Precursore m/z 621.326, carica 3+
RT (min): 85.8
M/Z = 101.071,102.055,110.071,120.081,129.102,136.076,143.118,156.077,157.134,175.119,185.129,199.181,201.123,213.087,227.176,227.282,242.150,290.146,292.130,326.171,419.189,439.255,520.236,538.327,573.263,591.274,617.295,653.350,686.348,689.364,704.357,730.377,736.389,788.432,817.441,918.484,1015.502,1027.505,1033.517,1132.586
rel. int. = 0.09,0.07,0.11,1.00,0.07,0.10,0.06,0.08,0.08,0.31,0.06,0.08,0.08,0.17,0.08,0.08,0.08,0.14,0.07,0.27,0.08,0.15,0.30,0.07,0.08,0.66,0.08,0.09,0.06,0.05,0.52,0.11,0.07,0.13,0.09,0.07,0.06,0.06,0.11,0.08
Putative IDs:
1) SGFPDLLVDTLLATEDR [firm]
Modifications: none; Molecular formula: C82H132N20O29; Calculated mass: 1860.9469 Da; Cleavages seen: 12 of 16; Measured neutral mass: 1860.956 Da; Residues the ladder does not order: S1-F3, P4-L6
Peak labels: imm. E 102.06, imm. F 120.08, int LA-CO 157.13, y1 175.12, int LA 185.13, int LL-CO 199.18, int PD 213.09, int LL 227.18, y2 290.15, b3 292.13, int PDL 326.17, y3 419.19, int PDLL 439.26, y4 520.24, int PDLLV 538.33, y5-H2O 573.26, y5 591.27, b6 617.30, int PDLLVD 653.35, y6-H2O 686.35, y6 704.36, b7 730.38, y7 817.44, y8 918.48, y9-H2O 1015.50, b10-H2O 1027.51, y9 1033.52, y10 1132.59

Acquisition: Proteolysis was carried out with trypsin. Precursor fragmentation: HCD.